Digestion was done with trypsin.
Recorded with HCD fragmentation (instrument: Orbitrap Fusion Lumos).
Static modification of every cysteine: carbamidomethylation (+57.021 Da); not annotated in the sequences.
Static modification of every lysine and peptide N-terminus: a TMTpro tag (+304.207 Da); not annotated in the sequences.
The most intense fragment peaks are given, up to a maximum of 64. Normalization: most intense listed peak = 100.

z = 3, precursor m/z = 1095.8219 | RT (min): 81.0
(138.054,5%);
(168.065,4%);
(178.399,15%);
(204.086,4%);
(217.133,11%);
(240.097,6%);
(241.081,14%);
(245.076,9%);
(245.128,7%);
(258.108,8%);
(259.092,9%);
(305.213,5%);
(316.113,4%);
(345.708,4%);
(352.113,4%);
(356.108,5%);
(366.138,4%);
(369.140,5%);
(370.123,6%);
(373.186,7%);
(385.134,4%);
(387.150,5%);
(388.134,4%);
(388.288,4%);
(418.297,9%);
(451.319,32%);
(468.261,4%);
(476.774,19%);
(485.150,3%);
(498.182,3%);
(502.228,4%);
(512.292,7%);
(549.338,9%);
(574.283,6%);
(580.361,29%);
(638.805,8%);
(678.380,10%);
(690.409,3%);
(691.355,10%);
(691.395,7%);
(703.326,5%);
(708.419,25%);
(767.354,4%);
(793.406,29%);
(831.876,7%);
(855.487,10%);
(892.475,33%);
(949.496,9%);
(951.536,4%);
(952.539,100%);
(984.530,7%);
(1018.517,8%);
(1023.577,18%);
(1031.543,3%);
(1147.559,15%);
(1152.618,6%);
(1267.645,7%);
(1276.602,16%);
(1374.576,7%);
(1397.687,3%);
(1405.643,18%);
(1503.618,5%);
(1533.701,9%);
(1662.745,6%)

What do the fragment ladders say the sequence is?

The precursor has m/z 1095.8219 and charge 3+, which gives a neutral mass of 3284.444 Da.

y series from the C-terminal end, starting value H2O + H+ (19.018):
y1 451.319: +432.301 = K(+304.21)
y2 580.361: +129.042 = E
y3 708.419: +128.058 = Q
y4 855.487: +147.068 = F
y5 952.539: +97.052 = P
y6 1023.577: +71.038 = A
y7 1152.618: +129.041 = E
y8 1267.645: +115.027 = D
Step from the last y ion to MH+: 2017.81 = a stretch of undetermined residues

b series (read from the N-terminus; start 1.007, a proton):
b1 418.297: +417.290 = L/I with the terminal +304.21
b2 549.338: +131.041 = M
b3 678.380: +129.042 = E
b4 793.406: +115.026 = D
b5 892.475: +99.069 = V
b6 949.496: +57.021 = G
b(n) 1374.576: +425.080 = a stretch of undetermined residues
b(n) 1503.618: +129.042 = E

b 1503.618 plus y 1267.645 differs from the neutral mass plus two protons by 515.20 = a stretch of undetermined residues

Together the steps give LMEDVG<gap 425.080>E<gap 515.20>DEAPFQEK, with each open stretch written as its mass. Read L as L or I.

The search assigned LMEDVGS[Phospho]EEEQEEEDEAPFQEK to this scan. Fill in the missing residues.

S[Phospho]EE accounts for the 425.080 gap (calc. 425.084).
QEEE accounts for the 515.20 gap (calc. 515.186).
The peptide's calculated mass is 3284.445 Da.

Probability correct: 0.99
Ion assignments:
- 451.319: y1
- 580.361: y2
- 708.419: y3
- 855.487: y4
- 952.539: y5
- 476.774: y5^2+
- 1023.577: y6
- 512.292: y6^2+
- 1152.618: y7
- 1267.645: y8
- 418.297: b1
- 549.338: b2
- 678.380: b3
- 793.406: b4
- 892.475: b5
- 949.496: b6
- 1374.576: b9
- 1503.618: b10
- 690.409: y3-18
- 691.395: y3-17
- 345.708: y3-18^2+
- 468.261: y5-17^2+
- 1018.517: b7-98
- 1147.559: b8-98
- 1276.602: b9-98
- 1405.643: b10-98
- 1533.701: b11-98
- 1662.745: b12-98
- 217.133: internal PF-28
- 240.097: internal EQ-18
- 241.081: internal EE-18
- 245.076: internal ED
- 245.128: internal PF
- 258.108: internal EQ
- 259.092: internal EE
- 316.113: internal DEA
- 369.140: internal EEQ-18
- 370.123: internal EEE-18
- 373.186: internal PFQ
- 387.150: internal EEQ
- 388.134: internal EEE
- 502.228: internal PFQE
- 305.213: tag ion